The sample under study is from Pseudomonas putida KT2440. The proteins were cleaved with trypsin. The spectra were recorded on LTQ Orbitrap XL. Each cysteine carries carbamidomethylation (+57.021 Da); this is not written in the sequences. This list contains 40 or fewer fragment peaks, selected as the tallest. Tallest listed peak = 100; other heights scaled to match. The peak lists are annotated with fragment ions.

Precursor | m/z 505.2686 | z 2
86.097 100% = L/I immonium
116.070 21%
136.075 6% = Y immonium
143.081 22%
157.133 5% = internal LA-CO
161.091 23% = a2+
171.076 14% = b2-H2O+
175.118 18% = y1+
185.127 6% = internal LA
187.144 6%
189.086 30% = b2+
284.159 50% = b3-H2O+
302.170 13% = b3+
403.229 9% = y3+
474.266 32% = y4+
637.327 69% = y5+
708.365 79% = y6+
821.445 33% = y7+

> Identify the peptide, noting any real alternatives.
{"STLAYAVER": "99%"}

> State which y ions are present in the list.
y1, y3, y4, y5, y6 and y7.

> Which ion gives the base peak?
Ion L/I immonium is the peak at m/z 86.097: the immonium ion of leucine or isoleucine.